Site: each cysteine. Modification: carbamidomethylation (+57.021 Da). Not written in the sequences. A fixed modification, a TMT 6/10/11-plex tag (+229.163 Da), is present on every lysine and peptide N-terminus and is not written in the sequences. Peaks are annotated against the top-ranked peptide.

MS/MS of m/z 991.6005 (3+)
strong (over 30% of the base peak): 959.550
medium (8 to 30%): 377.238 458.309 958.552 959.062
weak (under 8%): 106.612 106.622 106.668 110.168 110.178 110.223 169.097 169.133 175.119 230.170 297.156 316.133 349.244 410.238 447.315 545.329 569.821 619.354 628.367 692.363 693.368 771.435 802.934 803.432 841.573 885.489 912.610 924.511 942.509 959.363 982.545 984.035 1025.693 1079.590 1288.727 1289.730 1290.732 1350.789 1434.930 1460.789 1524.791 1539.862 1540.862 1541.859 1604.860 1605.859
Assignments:
* 447.315 = y2+ +AK
* 841.573 = y6+
* 912.610 = y7+ +A
* 1025.693 = y8+ +I
* 1434.930 = y12+
* 885.489 = b6+
* 942.509 = b7+ +G
* 1350.789 = b11+
* 924.511 = b7-H2O+
* 230.170 = intact tag
Suggested sequence: EIDNLAGPVVLSTPAQLIAPVVVAK
Assignment confidence: 90%
Mods: only the fixed ones
Chemical formula: C131[13C]8H236N30[15N]2O38
Precursor error: +2.3 ppm
Bonds covered: 8 of 24

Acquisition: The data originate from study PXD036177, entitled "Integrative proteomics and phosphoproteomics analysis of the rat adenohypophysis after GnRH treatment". This one is from Rattus norvegicus. Recorded for this sample: material: adenohypophysis; multiplexed conditions: negative control and GnRH (gonadorelin) treated. Proteins were proteolysed with trypsin. Peptides were fragmented with HCD and the spectra were recorded on Q Exactive HF.